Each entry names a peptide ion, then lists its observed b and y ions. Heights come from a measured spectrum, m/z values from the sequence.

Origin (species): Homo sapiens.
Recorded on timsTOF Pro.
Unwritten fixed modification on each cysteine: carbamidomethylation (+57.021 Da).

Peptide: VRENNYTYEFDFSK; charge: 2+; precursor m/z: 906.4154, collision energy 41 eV
mz=234.145 int=59 y2
mz=256.177 int=65 b2
mz=381.213 int=100 y3
mz=496.240 int=47 y4
mz=613.305 int=69 b5
mz=643.309 int=58 y5
mz=772.351 int=46 y6
mz=776.369 int=35 b6
mz=877.416 int=85 b7
mz=935.415 int=44 y7
mz=1036.462 int=62 y8
mz=1040.480 int=11 b8
mz=1316.591 int=12 b10
mz=1431.618 int=44 b11

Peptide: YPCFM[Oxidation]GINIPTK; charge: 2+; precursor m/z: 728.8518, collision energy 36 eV
mz=248.160 int=67 y2
mz=345.213 int=100 y3
mz=421.154 int=30 b3
mz=568.222 int=60 b4
mz=572.340 int=54 y5
mz=685.424 int=42 y6
mz=715.258 int=36 b5
mz=742.446 int=92 y7
mz=885.363 int=30 b7
mz=889.481 int=13 y8
mz=999.406 int=82 b8
mz=1036.550 int=41 y9
mz=1112.490 int=66 b9
mz=1196.580 int=45 y10

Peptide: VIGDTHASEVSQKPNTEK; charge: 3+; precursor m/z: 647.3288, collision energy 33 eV
mz=213.160 int=39 b2
mz=358.701 int=38 y6 2+
mz=391.196 int=29 b8 2+
mz=466.246 int=11 y8 2+
mz=491.246 int=5 y4
mz=505.251 int=36 b10 2+
mz=515.780 int=32 y9 2+
mz=588.299 int=100 y5
mz=612.796 int=23 b12 2+
mz=623.315 int=5 b6
mz=623.817 int=21 y11 2+
mz=659.336 int=5 y12 2+
mz=694.352 int=31 b7
mz=716.394 int=21 y6
mz=727.865 int=29 y13 2+
mz=778.389 int=23 y14 2+
mz=844.452 int=26 y7
mz=864.413 int=46 y16 2+
mz=897.437 int=29 b17 2+
mz=910.427 int=22 b9
mz=920.955 int=90 y17 2+
mz=931.484 int=14 y8
mz=1009.495 int=15 b10
mz=1030.553 int=11 y9
mz=1159.595 int=5 y10
mz=1224.585 int=23 b12
mz=1246.627 int=10 y11
mz=1317.664 int=11 y12

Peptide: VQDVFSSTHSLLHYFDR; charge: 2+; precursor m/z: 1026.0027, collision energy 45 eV
mz=343.161 int=100 b3
mz=437.214 int=69 y3
mz=442.230 int=34 b4
mz=589.298 int=74 b5
mz=600.278 int=40 y4
mz=676.330 int=27 b6
mz=737.337 int=73 y5
mz=850.421 int=60 y6
mz=963.505 int=44 y7
mz=1001.469 int=13 b9
mz=1050.537 int=66 y8
mz=1088.501 int=21 b10
mz=1187.596 int=21 y9
mz=1314.669 int=35 b12
mz=1375.675 int=46 y11
mz=1462.707 int=24 y12
mz=1609.776 int=12 y13
mz=1614.791 int=10 b14

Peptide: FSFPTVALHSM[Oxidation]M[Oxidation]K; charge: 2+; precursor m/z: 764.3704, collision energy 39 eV
mz=382.176 int=100 b3
mz=479.229 int=67 b4
mz=528.216 int=63 y4
mz=665.275 int=84 y5
mz=778.359 int=55 y6
mz=849.396 int=66 y7
mz=948.464 int=49 y8
mz=1146.565 int=69 y10

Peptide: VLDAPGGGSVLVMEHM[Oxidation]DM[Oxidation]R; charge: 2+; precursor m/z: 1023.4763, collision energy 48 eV
mz=322.154 int=60 y2
mz=328.187 int=100 b3
mz=437.181 int=37 y3
mz=610.320 int=68 b7
mz=667.341 int=43 b8
mz=721.276 int=91 y5
mz=850.318 int=52 y6
mz=981.359 int=63 y7
mz=1193.511 int=73 y9

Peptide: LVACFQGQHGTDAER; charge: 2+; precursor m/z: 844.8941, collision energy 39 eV
mz=213.160 int=34 b2
mz=284.197 int=48 b3
mz=304.162 int=44 y2
mz=375.199 int=27 y3
mz=444.228 int=71 b4
mz=490.226 int=25 y4
mz=591.273 int=36 y5
mz=591.296 int=31 b5
mz=648.295 int=100 y6
mz=719.354 int=25 b6
mz=776.376 int=15 b7
mz=785.354 int=62 y7
mz=904.435 int=10 b8
mz=913.412 int=15 y8
mz=970.434 int=46 y9
mz=1041.493 int=19 b9
mz=1098.492 int=13 y10
mz=1098.515 int=10 b10
mz=1199.563 int=10 b11
mz=1245.561 int=4 y11
mz=1314.590 int=10 b12
mz=1385.627 int=25 b13
mz=1405.591 int=19 y12
mz=1476.628 int=10 y13

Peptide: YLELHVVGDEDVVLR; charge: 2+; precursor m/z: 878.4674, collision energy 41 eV
mz=277.155 int=34 b2
mz=387.271 int=70 y3
mz=406.197 int=100 b3
mz=486.340 int=18 y4
mz=519.281 int=56 b4
mz=601.367 int=19 y5
mz=656.340 int=54 b5
mz=730.409 int=20 y6
mz=755.409 int=67 b6
mz=845.436 int=33 y7
mz=854.477 int=35 b7
mz=902.458 int=93 y8
mz=911.499 int=39 b8
mz=1001.526 int=78 y9
mz=1100.595 int=20 y10
mz=1237.654 int=29 y11
mz=1270.595 int=34 b11

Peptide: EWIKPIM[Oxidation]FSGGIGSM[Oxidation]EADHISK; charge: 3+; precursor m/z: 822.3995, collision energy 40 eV
mz=234.145 int=24 y2
mz=316.129 int=100 b2
mz=347.229 int=39 y3
mz=400.201 int=5 y7 2+
mz=429.213 int=45 b3
mz=457.744 int=65 b7 2+
mz=473.719 int=45 y8 2+
mz=484.288 int=79 y4
mz=517.235 int=56 y9 2+
mz=545.745 int=83 y10 2+
mz=557.308 int=25 b4
mz=574.794 int=19 b9 2+
mz=599.315 int=36 y5
mz=602.287 int=40 y11 2+
mz=603.305 int=44 b10 2+
mz=630.798 int=28 y12 2+
mz=631.816 int=31 b11 2+
mz=654.361 int=13 b5
mz=659.309 int=54 y13 2+
mz=670.352 int=42 y6
mz=688.358 int=31 b12 2+
mz=716.868 int=85 b13 2+
mz=760.384 int=32 b14 2+
mz=767.445 int=26 b6
mz=776.359 int=24 y15 2+
mz=799.394 int=85 y7
mz=833.902 int=27 b15 2+
mz=849.877 int=22 y16 2+
mz=906.419 int=19 y17 2+
mz=914.480 int=24 b7
mz=946.430 int=31 y8
mz=954.945 int=22 y18 2+
mz=991.455 int=20 b18 2+
mz=1018.993 int=52 y19 2+
mz=1033.462 int=51 y9
mz=1059.985 int=41 b19 2+
mz=1061.549 int=25 b8
mz=1075.535 int=14 y20 2+
mz=1090.483 int=99 y10
mz=1116.527 int=30 b20 2+
mz=1148.581 int=16 b9
mz=1160.043 int=30 b21 2+
mz=1203.567 int=15 y11
mz=1205.602 int=7 b10
mz=1260.589 int=37 y12
mz=1262.624 int=21 b11
mz=1317.610 int=32 y13
mz=1375.708 int=5 b12
mz=1404.642 int=13 y14
mz=1432.729 int=5 b13

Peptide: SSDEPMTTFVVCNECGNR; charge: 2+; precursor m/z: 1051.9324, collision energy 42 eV
mz=506.214 int=83 y4
mz=516.194 int=67 b5
mz=635.257 int=74 y5
mz=748.282 int=100 b7
mz=749.299 int=46 y6
mz=849.329 int=14 b8
mz=909.330 int=59 y7
mz=1008.399 int=78 y8
mz=1095.466 int=52 b10
mz=1107.467 int=59 y9
mz=1194.535 int=17 b11
mz=1254.535 int=65 y10
mz=1355.583 int=17 y11

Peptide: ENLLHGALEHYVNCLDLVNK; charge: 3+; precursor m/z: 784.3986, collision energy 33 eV
mz=244.093 int=39 b2
mz=261.156 int=43 y2
mz=357.177 int=25 b3
mz=360.224 int=23 y3
mz=470.261 int=40 b4
mz=473.308 int=50 y4
mz=537.784 int=21 y9 2+
mz=557.786 int=42 b10 2+
mz=588.335 int=23 y5
mz=607.320 int=52 b5
mz=619.316 int=41 y10 2+
mz=639.317 int=100 b11 2+
mz=664.341 int=6 b6
mz=687.845 int=40 y11 2+
mz=688.852 int=41 b12 2+
mz=701.419 int=48 y6
mz=735.378 int=25 b7
mz=745.873 int=15 b13 2+
mz=752.367 int=31 y12 2+
mz=808.909 int=42 y13 2+
mz=825.888 int=20 b14 2+
mz=844.427 int=31 y14 2+
mz=861.450 int=14 y7
mz=872.938 int=24 y15 2+
mz=882.430 int=24 b15 2+
mz=939.944 int=40 b16 2+
mz=941.467 int=79 y16 2+
mz=975.493 int=39 y8
mz=977.505 int=37 b9
mz=996.486 int=43 b17 2+
mz=998.009 int=24 y17 2+
mz=1046.020 int=35 b18 2+
mz=1054.552 int=39 y18 2+
mz=1074.561 int=20 y9
mz=1103.042 int=25 b19 2+
mz=1114.564 int=21 b10
mz=1237.625 int=14 y10
mz=1374.683 int=5 y11
mz=1490.739 int=24 b13

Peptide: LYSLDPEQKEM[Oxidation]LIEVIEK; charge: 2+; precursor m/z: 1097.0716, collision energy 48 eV
mz=592.298 int=25 b5
mz=617.350 int=100 y5
mz=843.519 int=28 y7
mz=1074.547 int=12 b9
mz=1601.845 int=58 y13

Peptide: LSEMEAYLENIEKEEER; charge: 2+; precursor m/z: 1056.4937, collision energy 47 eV
mz=304.162 int=74 y2
mz=330.166 int=88 b3
mz=433.204 int=13 y3
mz=461.206 int=16 b4
mz=562.247 int=84 y4
mz=590.249 int=66 b5
mz=661.286 int=59 b6
mz=690.342 int=12 y5
mz=819.384 int=40 y6
mz=824.349 int=28 b7
mz=932.468 int=100 y7
mz=937.434 int=30 b8
mz=1046.511 int=44 y8
mz=1066.476 int=57 b9
mz=1175.554 int=66 y9
mz=1288.638 int=39 y10
mz=1451.701 int=74 y11
mz=1522.738 int=57 y12